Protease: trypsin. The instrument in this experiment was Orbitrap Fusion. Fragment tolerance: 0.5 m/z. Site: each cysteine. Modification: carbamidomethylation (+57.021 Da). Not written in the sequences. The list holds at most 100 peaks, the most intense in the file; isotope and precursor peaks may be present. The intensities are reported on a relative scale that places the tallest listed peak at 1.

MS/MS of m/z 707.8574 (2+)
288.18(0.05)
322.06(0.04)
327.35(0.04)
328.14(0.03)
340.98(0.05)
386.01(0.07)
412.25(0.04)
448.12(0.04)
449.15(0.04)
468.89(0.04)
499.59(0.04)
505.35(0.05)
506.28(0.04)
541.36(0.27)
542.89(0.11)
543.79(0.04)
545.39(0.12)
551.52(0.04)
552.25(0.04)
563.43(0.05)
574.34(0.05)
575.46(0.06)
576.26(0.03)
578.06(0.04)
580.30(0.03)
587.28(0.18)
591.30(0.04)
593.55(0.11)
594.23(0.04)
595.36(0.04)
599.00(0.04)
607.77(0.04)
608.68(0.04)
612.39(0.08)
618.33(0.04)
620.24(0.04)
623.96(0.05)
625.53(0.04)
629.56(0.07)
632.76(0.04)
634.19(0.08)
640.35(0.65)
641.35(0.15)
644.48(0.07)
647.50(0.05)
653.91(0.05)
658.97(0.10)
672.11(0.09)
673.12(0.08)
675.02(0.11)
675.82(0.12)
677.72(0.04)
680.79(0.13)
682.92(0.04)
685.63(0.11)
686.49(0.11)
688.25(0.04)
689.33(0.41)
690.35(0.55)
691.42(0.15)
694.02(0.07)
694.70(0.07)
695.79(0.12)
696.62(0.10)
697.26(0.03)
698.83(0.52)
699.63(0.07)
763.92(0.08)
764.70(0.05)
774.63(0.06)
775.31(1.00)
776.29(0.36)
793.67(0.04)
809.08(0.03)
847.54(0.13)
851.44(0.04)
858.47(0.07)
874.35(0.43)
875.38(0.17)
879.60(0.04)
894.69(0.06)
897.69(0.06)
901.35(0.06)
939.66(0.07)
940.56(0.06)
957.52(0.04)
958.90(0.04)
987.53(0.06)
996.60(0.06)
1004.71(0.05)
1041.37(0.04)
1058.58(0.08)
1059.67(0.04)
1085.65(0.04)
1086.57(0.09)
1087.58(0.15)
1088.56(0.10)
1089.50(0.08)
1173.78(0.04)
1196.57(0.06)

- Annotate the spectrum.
  y4	448.12
y7 +PET	775.31
y8 +V	874.35
y9 +L	987.53
y10 +A	1058.58
b5	541.36
b6 +V	640.35
prec-H2O^2+	698.83
b6 13C	641.35
y7 13C	776.29
y8 13C	875.38
y10 13C	1059.67

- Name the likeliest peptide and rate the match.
  VEQALVPETDEGK
Estimated confidence: 95%
Competing matches: none found

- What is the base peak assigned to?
  The m/z 775.31 peak is y7, meaning the last 7 residues (PETDEGK), charge 1+.

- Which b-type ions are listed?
  b5 and b6.